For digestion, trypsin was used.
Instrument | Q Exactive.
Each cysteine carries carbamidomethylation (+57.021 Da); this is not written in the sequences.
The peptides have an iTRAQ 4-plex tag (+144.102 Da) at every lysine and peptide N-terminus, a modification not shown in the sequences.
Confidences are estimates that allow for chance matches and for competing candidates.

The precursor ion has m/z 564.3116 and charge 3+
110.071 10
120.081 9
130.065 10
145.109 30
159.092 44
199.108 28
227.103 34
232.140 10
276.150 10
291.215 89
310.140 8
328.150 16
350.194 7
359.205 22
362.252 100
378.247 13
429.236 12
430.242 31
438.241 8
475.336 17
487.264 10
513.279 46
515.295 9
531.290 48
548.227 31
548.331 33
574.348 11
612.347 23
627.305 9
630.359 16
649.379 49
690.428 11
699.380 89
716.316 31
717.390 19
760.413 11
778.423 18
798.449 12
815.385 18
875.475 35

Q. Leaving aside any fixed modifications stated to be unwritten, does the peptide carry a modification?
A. Modifications to report: none.

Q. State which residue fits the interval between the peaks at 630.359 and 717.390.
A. The gap equals 87.031 and corresponds to serine (S), which has a residue mass of 87.032.

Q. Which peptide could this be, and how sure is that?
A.
- VDATVSVPETWAK, probability 0.99

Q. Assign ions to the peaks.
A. cleaved tag = 145.11; immonium W = 159.09; internal PE-28 = 199.11; internal PE = 227.10; y1 = 291.22; internal PET-18 = 310.14; internal PET = 328.15; b2 = 359.21; y2 = 362.25; y6-18^2 = 429.24; b3 = 430.24; y6^2 = 438.24; b4-18 = 513.28; b4 = 531.29; y3 = 548.33; b5-18 = 612.35; b5 = 630.36; y4 = 649.38; b6-18 = 699.38; b6 = 717.39; y5-18 = 760.41; y5 = 778.42; b7-18 = 798.45; y6 = 875.48